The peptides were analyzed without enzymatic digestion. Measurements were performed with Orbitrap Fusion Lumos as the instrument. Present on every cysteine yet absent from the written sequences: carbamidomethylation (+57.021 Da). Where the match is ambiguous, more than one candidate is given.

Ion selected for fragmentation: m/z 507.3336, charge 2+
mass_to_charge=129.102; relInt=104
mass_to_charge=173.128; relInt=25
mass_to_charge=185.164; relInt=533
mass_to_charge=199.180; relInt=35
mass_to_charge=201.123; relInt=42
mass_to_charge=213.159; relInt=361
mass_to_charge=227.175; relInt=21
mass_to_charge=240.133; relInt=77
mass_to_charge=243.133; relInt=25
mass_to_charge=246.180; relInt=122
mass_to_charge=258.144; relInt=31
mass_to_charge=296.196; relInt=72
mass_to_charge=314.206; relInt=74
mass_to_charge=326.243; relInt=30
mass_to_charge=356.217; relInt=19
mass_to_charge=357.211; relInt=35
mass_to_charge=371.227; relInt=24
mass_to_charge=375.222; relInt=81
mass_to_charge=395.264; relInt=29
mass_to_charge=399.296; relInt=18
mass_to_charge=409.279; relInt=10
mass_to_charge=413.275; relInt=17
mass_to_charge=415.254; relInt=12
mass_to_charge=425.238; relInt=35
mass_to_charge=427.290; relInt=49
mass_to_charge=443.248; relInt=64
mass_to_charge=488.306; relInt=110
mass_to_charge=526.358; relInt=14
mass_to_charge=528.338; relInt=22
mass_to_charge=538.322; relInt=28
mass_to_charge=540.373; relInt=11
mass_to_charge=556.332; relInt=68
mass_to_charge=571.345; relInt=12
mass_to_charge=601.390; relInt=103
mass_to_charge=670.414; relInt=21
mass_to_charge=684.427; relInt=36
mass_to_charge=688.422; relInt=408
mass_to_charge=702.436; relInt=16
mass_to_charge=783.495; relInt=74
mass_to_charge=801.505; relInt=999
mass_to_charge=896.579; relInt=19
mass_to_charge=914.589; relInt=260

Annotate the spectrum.
246.180 (y2 +KV), 375.222 (y3 +E), 488.306 (y4 +L), 601.390 (y5 +L), 688.422 (y6 +S), 801.505 (y7 +L), 914.589 (y8 +L), 213.159 (b2 +VL), 326.243 (b3 +L), 413.275 (b4 +S), 526.358 (b5 +L), 896.579 (b8 +LEK), 357.211 (y3-H2O), 670.414 (y6-H2O), 783.495 (y7-H2O), 395.264 (b4-H2O), 185.164 (a2), 173.128 (internal-LS-CO), 199.180 (internal-LL-CO), 201.123 (internal-LS), 227.175 (internal-LL), 240.133 (internal-EK-H2O), 243.133 (internal-LE), 258.144 (internal-EK), 296.196 (internal-LLS-H2O), 314.206 (internal-LLS), 356.217 (internal-LLE), 371.227 (internal-LEK), 427.290 (internal-LLSL), 443.248 (internal-SLLE)

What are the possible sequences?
{"VLLSLLEKV": "near certain"}

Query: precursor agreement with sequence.
The theoretical m/z is 507.3339, which gives an error of -0.6 ppm.